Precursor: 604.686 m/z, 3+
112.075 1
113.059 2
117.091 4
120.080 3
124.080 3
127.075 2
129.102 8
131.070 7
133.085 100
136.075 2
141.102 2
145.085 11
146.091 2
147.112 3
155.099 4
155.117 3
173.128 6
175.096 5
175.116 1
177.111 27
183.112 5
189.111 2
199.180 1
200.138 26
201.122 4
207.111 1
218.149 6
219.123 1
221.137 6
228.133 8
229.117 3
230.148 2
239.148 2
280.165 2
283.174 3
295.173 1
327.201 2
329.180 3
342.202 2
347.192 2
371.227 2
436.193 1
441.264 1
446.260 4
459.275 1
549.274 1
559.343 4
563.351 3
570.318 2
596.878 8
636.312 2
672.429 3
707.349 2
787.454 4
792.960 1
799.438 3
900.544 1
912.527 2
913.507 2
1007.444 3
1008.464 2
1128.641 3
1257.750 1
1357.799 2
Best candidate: NINITKDLLDLLVEAK (0.99)
Mods: none
Calculated mass: 1811.0404 Da
Intensity explained: 26%
Backbone bonds with an ion: 12 of 15
Precursor neutral mass: 1811.036 Da
Order not shown by the fragments: N1-I2, N3-I4, T5-K6
Assignments:
129.10 → y1-H2O
147.11 → y1
200.14 → a2
201.12 → y2-NH3
218.15 → y2
228.13 → b2
329.18 → y3-H2O
342.20 → DLL internal
347.19 → y3
446.26 → y4
559.34 → y5
672.43 → y6
787.45 → y7
792.96 → y14++
799.44 → b7
900.54 → y8
912.53 → b8
1128.64 → y10
1357.80 → y12

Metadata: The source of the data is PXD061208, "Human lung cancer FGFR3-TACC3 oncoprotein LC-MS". The sample derives from Homo sapiens. Protein cleavage by trypsin. Note that the data were acquired on Orbitrap Exploris 480 with HCD fragmentation.